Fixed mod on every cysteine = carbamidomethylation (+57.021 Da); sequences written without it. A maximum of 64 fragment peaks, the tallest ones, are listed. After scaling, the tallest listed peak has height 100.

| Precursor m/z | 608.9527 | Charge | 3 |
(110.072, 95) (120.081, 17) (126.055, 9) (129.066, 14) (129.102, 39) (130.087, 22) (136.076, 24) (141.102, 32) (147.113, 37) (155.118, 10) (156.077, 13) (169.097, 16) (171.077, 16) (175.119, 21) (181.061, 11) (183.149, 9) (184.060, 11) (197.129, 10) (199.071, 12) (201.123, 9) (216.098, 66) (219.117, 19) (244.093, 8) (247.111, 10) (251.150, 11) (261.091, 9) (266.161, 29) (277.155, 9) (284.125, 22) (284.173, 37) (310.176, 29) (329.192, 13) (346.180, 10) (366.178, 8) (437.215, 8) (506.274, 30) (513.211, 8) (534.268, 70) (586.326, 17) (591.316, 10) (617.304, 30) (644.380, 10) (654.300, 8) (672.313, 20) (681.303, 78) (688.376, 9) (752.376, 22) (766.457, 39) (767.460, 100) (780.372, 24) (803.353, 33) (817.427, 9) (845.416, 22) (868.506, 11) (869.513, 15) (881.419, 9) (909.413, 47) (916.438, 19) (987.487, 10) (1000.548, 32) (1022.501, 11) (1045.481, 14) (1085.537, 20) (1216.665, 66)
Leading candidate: PADLHM(+15.99)VEIMEMQHK
Estimated confidence: 0.99
Modified residues: oxidation on M6; Chemical formula: C77H125N21O24S3; Theoretical neutral mass: 1823.8368 Da; Precursor mass error: -0.3 ppm; Matched intensity: 52%; Backbone bonds with an ion: 10 of 14; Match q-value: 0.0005; Neutral mass: 1823.836 Da; Residues the ladder does not order: P1-A2, L4-H5, E11-Q13
Marked peaks: imm. H at 110.07; y1-H2O at 129.10; y1-NH3 at 130.09; a2 at 141.10; y1 at 147.11; b2 at 169.10; y2-H2O at 266.16; b3 at 284.13; y2 at 284.17; int(DLH) at 366.18; int(ADLH) at 437.22; a5 at 506.27; int(DLHM(+15.99)) at 513.21; b5 at 534.27; b6-CH4SO at 617.30; y5-H2O at 654.30; y5 at 672.31; b6 at 681.30; a7 at 752.38; b7 at 780.37; y6 at 803.35; b8-CH4SO at 845.42; a8 at 881.42; b8 at 909.41; y7 at 916.44; b9 at 1022.50; y8 at 1045.48

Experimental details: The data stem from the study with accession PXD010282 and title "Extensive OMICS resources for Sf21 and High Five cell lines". Species in the dataset: Spodoptera frugiperda and Trichoplusia ni. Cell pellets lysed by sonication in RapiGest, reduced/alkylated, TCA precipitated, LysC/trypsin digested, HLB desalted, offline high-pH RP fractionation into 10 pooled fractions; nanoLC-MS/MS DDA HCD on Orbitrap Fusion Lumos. Recorded for this sample: strain: Sf21; material: cells; extract: tryptic peptides, high pH reversed-phase prefractionated; method: MaxQuant Andromeda peak list, HCD FTMS. Digest: trypsin. Fragment peaks have been charge-reduced to 1+ wherever their charge could be determined.